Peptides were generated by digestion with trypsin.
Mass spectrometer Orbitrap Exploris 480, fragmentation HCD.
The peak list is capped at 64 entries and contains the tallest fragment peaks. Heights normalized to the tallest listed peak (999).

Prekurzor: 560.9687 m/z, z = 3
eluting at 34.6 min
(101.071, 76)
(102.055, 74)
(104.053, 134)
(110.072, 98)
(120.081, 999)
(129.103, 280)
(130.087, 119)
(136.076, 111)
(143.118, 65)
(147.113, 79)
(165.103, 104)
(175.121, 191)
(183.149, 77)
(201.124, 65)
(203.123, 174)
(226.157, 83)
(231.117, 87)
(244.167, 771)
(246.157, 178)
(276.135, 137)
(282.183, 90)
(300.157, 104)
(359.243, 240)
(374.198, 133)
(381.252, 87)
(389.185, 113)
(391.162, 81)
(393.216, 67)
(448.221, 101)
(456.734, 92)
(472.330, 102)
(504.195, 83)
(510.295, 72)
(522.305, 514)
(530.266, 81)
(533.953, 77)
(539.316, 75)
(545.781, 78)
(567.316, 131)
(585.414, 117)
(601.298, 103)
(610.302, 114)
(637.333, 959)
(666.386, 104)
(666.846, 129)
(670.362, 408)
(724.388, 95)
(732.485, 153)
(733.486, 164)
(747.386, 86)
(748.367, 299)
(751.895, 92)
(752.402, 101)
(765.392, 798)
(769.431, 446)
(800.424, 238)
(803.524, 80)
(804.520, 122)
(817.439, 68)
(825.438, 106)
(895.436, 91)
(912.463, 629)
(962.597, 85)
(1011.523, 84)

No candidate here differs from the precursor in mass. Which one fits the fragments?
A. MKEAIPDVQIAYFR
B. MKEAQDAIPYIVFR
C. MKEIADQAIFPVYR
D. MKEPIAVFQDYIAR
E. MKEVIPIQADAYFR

D = MKEPIAVFQDYIAR.

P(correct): 99%
Marked peaks: [(101.07, "imm(Q)"), (102.06, "imm(E)"), (104.05, "imm(M)"), (120.08, "imm(F)"), (136.08, "imm(Y)"), (175.12, "y1"), (246.16, "y2"), (276.14, "int FQ"), (282.18, "int PIA"), (359.24, "y3"), (374.20, "y6-H2O 2+"), (381.25, "int PIAV"), (389.19, "b3"), (391.16, "int FQD"), (448.22, "y7-NH3 2+"), (456.73, "y7 2+"), (522.31, "y4"), (637.33, "y5"), (670.36, "b6"), (747.39, "y6-H2O"), (748.37, "y6-NH3"), (752.40, "b7-NH3"), (765.39, "y6"), (769.43, "b7"), (895.44, "y7-NH3"), (912.46, "y7"), (1011.52, "y8")]